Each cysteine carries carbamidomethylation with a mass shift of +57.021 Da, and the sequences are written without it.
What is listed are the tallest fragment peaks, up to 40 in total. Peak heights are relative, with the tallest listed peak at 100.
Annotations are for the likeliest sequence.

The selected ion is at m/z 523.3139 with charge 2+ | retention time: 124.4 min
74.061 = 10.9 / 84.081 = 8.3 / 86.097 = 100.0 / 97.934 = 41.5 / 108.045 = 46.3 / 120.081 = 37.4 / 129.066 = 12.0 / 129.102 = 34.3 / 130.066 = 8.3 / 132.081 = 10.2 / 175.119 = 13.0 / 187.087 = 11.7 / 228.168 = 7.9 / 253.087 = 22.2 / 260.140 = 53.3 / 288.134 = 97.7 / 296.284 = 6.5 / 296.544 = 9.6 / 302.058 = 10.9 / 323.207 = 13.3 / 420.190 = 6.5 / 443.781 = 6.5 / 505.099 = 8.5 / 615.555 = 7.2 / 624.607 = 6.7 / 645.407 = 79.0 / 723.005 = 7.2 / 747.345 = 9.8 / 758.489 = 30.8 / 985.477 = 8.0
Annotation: 74.061 a1; 86.097 imm L/I; 120.081 imm F; 175.119 y1; 260.140 a2; 288.134 b2; 323.207 y5²⁺; 645.407 y5; 758.489 y6
Putative peptide: TWLPLFLR, fairly high, 90%
PTMs: none; Chemical formula: C53H80N12O10; Share of listed intensity explained: 60%; Bond coverage: 3 of 7; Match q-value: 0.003; Protein match: Calcium-transporting ATPase (NEMVEDRAFT_v1g166010, A7S3H9); Taxon: Nematostella vectensis; Neutral mass: 1044.613 Da; Order taken from the database: T1-W2, P4-L7

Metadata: The sample analysed here came from Nematostella vectensis. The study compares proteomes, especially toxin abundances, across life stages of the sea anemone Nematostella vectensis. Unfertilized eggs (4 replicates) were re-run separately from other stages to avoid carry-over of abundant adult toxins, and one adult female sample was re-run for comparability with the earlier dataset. Enzyme: trypsin. Acquisition: HCD on Q Exactive.